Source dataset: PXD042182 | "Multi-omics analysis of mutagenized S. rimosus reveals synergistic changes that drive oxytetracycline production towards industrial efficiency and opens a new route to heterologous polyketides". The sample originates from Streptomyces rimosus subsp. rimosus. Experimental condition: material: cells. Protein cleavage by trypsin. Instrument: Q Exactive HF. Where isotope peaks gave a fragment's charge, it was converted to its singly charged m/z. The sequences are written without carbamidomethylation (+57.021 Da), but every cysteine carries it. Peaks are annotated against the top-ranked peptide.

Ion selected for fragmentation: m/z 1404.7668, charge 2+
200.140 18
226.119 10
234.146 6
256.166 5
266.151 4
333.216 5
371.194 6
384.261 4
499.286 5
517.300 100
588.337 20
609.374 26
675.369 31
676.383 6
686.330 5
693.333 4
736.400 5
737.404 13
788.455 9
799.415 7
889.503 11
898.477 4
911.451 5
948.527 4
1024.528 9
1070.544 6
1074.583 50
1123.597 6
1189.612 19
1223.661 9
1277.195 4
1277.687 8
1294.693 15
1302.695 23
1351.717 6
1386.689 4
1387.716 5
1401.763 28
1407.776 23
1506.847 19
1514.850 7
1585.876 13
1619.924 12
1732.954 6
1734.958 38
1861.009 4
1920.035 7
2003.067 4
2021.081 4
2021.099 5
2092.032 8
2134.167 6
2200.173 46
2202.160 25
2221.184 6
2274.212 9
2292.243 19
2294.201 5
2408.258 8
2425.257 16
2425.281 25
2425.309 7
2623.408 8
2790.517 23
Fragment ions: 234.146 (y2); 333.216 (y3); 517.300 (y5); 588.337 (y6); 675.369 (y7); 788.455 (y8); 889.503 (y9); 1074.583 (y11); 1189.612 (y12); 1302.695 (y13); 1401.763 (y14); 1514.850 (y15); 1585.876 (y16); 1732.954 (y17); 1861.009 (y18); 2200.173 (y21); 2425.281 (y23); 1277.195 (y24^2); 256.166 (b3); 384.261 (b4); 609.374 (b6); 948.527 (b9); 1223.661 (b11); 1294.693 (b12); 1407.776 (b13); 1506.847 (b14); 1619.924 (b15); 1734.958 (b16); 1920.035 (b18); 2021.081 (b19); 2134.167 (b20); 2292.243 (b22); 499.286 (y5-H2O); 2408.258 (y23-NH3); 2003.067 (b19-H2O); 200.140 (internal-AK); 226.119 (internal-PQ); 371.194 (internal-PSVS); 686.330 (internal-PQNQFA); 693.333 (internal-PQPQNQ); 1277.687 (y24^2 M+1)
Call: LAAKPQPQNQFAIVLDGQTISAPSVSK (almost certain, 99%)
Elemental formula: C125H206N34O39
Calculated monoisotopic mass: 2807.5181 Da
Error: +0.3 ppm
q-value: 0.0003
Precursor neutral mass: 2807.519 Da
Residues the ladder does not order: L1-A3, P5-Q6, P7-N9, G17-Q18, P23-S24, S26-K27